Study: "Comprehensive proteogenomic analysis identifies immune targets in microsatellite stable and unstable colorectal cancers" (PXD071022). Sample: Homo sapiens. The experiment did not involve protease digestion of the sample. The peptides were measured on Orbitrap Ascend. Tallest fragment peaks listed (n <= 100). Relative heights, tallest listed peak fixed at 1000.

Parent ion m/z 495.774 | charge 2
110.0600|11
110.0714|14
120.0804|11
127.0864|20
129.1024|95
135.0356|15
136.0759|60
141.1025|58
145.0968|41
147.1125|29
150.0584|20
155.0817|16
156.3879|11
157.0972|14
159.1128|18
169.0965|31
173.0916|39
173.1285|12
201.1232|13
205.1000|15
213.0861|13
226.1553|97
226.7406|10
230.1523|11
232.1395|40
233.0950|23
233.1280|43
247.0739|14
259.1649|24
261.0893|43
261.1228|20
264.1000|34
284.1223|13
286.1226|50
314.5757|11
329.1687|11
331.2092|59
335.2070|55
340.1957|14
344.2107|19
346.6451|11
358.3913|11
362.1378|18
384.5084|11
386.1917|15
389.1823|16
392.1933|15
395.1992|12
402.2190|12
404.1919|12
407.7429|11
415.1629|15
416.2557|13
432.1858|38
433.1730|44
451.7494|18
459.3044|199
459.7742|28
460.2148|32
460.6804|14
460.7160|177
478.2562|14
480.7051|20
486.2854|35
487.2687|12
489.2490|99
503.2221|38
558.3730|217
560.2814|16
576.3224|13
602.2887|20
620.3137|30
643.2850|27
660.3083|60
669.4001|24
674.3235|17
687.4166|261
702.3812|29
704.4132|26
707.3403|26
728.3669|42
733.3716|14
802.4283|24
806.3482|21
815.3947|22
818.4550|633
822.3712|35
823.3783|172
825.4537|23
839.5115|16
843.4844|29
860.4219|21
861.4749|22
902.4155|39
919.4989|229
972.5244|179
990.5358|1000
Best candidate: ATMEVKVGR
Confidence in the match: confident, 99%
Molecular formula: C41H75N13O13S; Calculated monoisotopic mass: 989.5328 Da; Backbone bonds with an ion: 7 of 8; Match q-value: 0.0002; From protein: Epiplakin (EPPK1, P58107); Neutral mass: 989.533 Da; Order not shown by the fragments: G8-R9
Fragment ions: a2 145.0968, b2-H2O 155.0817, b2 173.0916, y4(2+) 230.1523, y2 232.1395, b3-H2O 286.1226, y3 331.2092, y6-H2O(2+) 335.2070, y6(2+) 344.2107, internal-TME 362.1378, b4-H2O 415.1629, b4 433.1730, y8-NH3(2+) 451.7494, y4 459.3044, precursor-NH3(2+) 487.2687, y5 558.3730, y6-H2O 669.4001, y6 687.4166, y7 818.4550, y8 919.4989, precursor 990.5358
Likely interfering peptide: APYGNPKNM, 2+, precursor 496.24. Ions: y1 150.0584, b2 169.0965, y2 264.1000, b4 389.1823, y3 392.1933, y4 489.2490, b5 503.2221, y6 660.3083, b7 728.3669, y7 823.3783